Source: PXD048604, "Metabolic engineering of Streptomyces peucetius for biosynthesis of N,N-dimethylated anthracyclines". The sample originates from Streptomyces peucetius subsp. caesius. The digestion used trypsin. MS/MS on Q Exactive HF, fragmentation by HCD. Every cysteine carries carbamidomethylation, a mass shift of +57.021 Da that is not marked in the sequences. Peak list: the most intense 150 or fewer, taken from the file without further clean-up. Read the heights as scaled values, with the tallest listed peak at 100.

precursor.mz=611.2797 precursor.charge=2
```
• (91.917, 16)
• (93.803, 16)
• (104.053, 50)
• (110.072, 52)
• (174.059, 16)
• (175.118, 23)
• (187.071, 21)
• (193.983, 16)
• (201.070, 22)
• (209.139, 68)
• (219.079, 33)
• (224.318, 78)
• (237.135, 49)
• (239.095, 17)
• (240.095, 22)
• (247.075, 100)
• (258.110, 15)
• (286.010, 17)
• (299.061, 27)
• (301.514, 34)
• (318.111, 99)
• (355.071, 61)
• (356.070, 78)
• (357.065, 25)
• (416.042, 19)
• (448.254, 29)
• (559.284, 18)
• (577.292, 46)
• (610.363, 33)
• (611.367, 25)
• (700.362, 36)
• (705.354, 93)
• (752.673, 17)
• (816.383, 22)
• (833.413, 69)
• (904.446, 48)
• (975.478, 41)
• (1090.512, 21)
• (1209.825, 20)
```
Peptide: MDAAQQETTAR
Confidence: confident
Runners-up: none close
Modified residues: none
Explained intensity: 49%
Backbone bonds with an ion: 8 of 10
Species: Streptomyces peucetius
Annotation: 175.118 y1; 448.254 y4; 577.292 y5; 705.354 y6; 833.413 y7; 904.446 y8; 975.478 y9; 1090.512 y10; 247.075 b2; 318.111 b3; 559.284 y5-H2O; 816.383 y7-NH3; 219.079 a2; 187.071 int DA; 258.110 int QE; 104.053 M immonium